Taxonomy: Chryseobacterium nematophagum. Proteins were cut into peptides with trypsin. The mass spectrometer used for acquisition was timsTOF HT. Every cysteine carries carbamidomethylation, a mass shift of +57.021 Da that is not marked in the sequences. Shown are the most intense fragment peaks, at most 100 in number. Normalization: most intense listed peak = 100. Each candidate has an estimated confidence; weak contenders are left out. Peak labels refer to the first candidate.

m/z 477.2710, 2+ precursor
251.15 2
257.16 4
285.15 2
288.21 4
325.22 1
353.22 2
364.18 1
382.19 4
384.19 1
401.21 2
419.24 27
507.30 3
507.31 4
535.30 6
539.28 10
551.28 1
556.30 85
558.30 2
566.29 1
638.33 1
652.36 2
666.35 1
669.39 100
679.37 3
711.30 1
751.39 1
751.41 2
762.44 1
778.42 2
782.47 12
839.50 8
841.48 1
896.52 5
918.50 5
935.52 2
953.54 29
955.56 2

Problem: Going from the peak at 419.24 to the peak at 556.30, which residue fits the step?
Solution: Subtraction gives 137.06, which matches the residue mass of histidine (H) (137.06).

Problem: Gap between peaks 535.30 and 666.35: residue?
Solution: The gap comes to 131.05. The residue that fits is methionine (M), residue mass 131.04.

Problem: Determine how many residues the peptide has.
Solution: Peptide length = 9 residues.

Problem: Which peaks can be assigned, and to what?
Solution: {"288.21": "y_2 +LR", "419.24": "y_3 +M", "556.30": "y_4 +H", "669.39": "y_5 +L", "782.47": "y_6 +I", "839.50": "y_7 +G", "896.52": "y_8 +G", "285.15": "b_4", "535.30": "b_6 +LH", "666.35": "b_7 +M", "539.28": "y_4-NH3", "652.36": "y_5-NH3", "257.16": "a_4", "507.31": "a_6", "953.54": "p", "251.15": "internal-LH", "382.19": "internal-LHM"}

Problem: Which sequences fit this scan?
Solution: GGGILHMLR (confidence 99%)

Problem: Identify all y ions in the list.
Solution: y2, y3, y4, y5, y6, y7 and y8.

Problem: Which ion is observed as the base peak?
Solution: For m/z 669.39, the assignment is y_5: the last 5 residues (LHMLR), charge 1+.

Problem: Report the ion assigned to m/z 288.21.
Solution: The m/z 288.21 peak is y_2, meaning the last 2 residues (LR), charge 1+.